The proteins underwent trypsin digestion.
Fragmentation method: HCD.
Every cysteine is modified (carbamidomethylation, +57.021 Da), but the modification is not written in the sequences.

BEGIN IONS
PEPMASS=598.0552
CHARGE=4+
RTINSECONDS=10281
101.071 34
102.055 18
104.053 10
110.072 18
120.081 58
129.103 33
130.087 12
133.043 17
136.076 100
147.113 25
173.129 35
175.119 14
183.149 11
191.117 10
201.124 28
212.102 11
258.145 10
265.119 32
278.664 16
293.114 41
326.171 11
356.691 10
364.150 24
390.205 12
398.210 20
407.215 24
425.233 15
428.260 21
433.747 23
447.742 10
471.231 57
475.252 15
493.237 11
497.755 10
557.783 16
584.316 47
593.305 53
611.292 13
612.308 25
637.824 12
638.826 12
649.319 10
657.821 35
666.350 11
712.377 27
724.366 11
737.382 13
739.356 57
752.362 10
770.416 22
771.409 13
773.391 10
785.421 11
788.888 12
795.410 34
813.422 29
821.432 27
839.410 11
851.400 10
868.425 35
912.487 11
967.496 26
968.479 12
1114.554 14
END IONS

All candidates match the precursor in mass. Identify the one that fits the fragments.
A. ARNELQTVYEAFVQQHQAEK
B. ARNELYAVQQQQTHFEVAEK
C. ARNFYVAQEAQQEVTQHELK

ARNELQTVYEAFVQQHQAEK, candidate A. The b and y ion matches total 21 for A, 4 for B and 3 for C.

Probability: 0.99
Labelled peaks: immonium Q (101.071), immonium E (102.055), immonium H (110.072), immonium F (120.081), y1-18 (129.103), y1-17 (130.087), immonium Y (136.076), y1 (147.113), int. TV-28 (173.129), int. TV (201.124), y2-18 (258.145), int. YE-28 (265.119), int. YE (293.114), b6^2+ (356.691), int. YEA (364.150), b7-18^2+ (398.210), b7^2+ (407.215), b8-18^2+ (447.742), b4 (471.231), y4 (475.252), y12^3+ (493.237), y9^2+ (557.783), b5 (584.316), y10^2+ (593.305), y5 (612.308), y11-17^2+ (649.319), y11^2+ (657.821), b6 (712.377), y12^2+ (739.356), y19^3+ (773.391), y13^2+ (788.888), b7-18 (795.410), b7 (813.422), y14^2+ (839.410), y7-17 (851.400), y7 (868.425), b8 (912.487), y8 (967.496), y9 (1114.554)